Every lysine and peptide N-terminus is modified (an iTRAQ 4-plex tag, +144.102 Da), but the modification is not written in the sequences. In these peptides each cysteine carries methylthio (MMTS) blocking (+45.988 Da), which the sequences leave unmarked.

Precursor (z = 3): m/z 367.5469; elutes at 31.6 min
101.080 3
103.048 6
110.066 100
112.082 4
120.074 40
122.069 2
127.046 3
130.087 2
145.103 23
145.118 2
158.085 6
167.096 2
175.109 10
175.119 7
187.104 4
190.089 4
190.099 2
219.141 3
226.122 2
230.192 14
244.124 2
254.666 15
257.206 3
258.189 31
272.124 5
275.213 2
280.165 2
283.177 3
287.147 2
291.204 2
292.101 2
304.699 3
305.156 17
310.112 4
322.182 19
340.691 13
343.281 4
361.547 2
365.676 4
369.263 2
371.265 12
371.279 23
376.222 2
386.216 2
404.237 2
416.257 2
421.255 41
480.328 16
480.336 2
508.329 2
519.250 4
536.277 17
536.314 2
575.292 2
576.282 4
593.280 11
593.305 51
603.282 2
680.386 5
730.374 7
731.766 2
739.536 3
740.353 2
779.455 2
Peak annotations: 593.305 y5, 421.255 y3, 258.189 b1, 371.279 b2, 322.182 y2, 305.156 y2-NH3, 536.277 y4, 340.691 b5 2+, 730.374 y6, 175.119 y1, 680.386 b5, 272.124 int(GDV), 343.281 a2, 519.250 y4-NH3, 576.282 y5-NH3, 404.237 y3-NH3, 779.455 b6, 244.124 y6 3+, 480.336 a3, 508.329 b3, 575.292 y5-H2O, 361.547 precursor-H2O 3+
Peptide: LIHGDVFR [0.99]
Modifications: only the fixed ones; Chemical formula: C48[13C]3H81N14[15N]O12; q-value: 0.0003; Measured neutral mass: 1099.619 Da; Residues whose order the peaks leave open: none

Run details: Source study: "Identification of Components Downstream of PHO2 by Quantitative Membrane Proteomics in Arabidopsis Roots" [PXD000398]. Species of origin: Arabidopsis thaliana. The protease used was trypsin. Tandem mass spectra were obtained on TripleTOF 5600.